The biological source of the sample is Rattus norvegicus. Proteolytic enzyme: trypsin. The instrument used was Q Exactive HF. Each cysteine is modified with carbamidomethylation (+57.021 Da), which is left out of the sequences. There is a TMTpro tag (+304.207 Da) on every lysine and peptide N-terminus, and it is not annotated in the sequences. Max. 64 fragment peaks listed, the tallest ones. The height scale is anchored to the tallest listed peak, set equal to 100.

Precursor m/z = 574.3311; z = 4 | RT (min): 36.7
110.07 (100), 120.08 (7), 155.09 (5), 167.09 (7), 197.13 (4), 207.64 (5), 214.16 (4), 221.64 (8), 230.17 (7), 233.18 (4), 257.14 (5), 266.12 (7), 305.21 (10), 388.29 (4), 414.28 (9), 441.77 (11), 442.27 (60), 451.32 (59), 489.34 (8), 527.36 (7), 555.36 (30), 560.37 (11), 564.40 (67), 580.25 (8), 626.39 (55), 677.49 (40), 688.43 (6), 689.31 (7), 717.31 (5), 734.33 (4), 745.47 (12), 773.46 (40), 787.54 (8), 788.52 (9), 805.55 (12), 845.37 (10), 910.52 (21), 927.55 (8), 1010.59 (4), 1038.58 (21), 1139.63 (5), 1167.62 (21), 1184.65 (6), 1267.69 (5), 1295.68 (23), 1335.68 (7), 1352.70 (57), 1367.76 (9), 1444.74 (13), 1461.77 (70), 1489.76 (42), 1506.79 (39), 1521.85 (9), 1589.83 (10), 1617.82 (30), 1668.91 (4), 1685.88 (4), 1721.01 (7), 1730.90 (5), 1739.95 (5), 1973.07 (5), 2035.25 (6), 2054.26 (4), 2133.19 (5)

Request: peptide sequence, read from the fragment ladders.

From precursor m/z 574.3311 and charge 4+, the neutral mass comes to 2293.295 Da.

y ions read from the C-terminal end; the starting point is water plus a proton (19.018):
y1 451.32: +432.30 = K(+304.21)
y2 564.40: +113.08 = L/I
y3 677.49: +113.09 = L/I
y4 805.55: +128.06 = Q
y? 1521.85: +716.30 = a stretch of undetermined residues
y? 1668.91: +147.06 = F
y? 1739.95: +71.04 = A
From the last y ion to the intact peptide (MH+): 554.35 = a gap that fits H + L/I, after taking off the terminal +304.21 (order open)

The b ladder begins at 1.007 (a proton) and is read from the N-terminus:
b1 442.27: +441.26 = H with the terminal +304.21
b2 555.36: +113.09 = L/I
b3 626.39: +71.03 = A
b4 773.46: +147.07 = F
b5 910.52: +137.06 = H
b6 1038.58: +128.06 = Q
b7 1167.62: +129.04 = E
b8 1295.68: +128.06 = Q
b9 1352.70: +57.02 = G
b10 1489.76: +137.06 = H
b11 1617.82: +128.06 = Q
b12 1730.90: +113.08 = L/I
Difference between MH+ less water and the last b ion: 545.39 = a gap that fits K(+304.21) + L/I (order open)

The peptide that matches is HIAFHQEQGHQLLK, with a calculated mass of 2293.294 Da. The steps do not tell L from I, so the letters chosen there are not shown by the ladders.

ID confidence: 99%
Fragment matches: y1 (451.32), y2 (564.40), y3 (677.49), y4 (805.55), y10 (1521.85), y11 (1668.91), y12 (1739.95), b1 (442.27), b1++ (221.64), b2 (555.36), b3 (626.39), b4 (773.46), b5 (910.52), b6 (1038.58), b7 (1167.62), b8 (1295.68), b9 (1352.70), b10 (1489.76), b11 (1617.82), b12 (1730.90), y4-H2O (787.54), y4-NH3 (788.52), y9-NH3 (1367.76), b9-NH3 (1335.68), a1 (414.28), a2 (527.36), a4 (745.47), a6 (1010.59), a7 (1139.63), a8 (1267.69), a10 (1461.77), a11 (1589.83), int. HQ (266.12), Imm-H (110.07), Imm-F (120.08), whole tag (305.21)